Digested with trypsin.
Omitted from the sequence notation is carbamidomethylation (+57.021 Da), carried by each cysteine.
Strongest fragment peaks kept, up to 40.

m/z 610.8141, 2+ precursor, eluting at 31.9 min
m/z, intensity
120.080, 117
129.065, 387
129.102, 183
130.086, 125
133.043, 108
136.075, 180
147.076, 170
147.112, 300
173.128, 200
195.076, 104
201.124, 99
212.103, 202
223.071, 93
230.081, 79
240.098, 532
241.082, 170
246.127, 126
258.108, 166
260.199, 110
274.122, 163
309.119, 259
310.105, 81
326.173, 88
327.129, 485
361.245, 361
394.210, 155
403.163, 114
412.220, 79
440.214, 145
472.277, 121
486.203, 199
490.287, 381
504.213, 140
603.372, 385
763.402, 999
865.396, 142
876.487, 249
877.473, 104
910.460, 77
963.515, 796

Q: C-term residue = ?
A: Lysine, i.e. K.

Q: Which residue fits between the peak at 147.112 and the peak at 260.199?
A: The gap equals 113.087 and corresponds to leucine or isoleucine (L/I), which has a residue mass of 113.084.

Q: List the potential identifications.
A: EQSLCIETIK, secure

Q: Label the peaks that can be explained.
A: y6 = 763.40, y8 = 963.52, b2-H2O = 240.10, b3-H2O = 327.13, y5 = 603.37, y4 = 490.29, y3 = 361.25, y1 = 147.11, y7 = 876.49, SL-CO internal = 173.13, y1-H2O = 129.10, b2-NH3 = 241.08, b2 = 258.11, LC internal = 274.12, b4-H2O = 440.21, CIET internal = 504.21, LC-CO internal = 246.13, y1-NH3 = 130.09, y4-H2O = 472.28, CIE internal = 403.16, y2 = 260.20, imm C(cam) = 133.04, SL internal = 201.12

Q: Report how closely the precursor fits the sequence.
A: Theory gives m/z 610.8132; the error is then +1.5 ppm.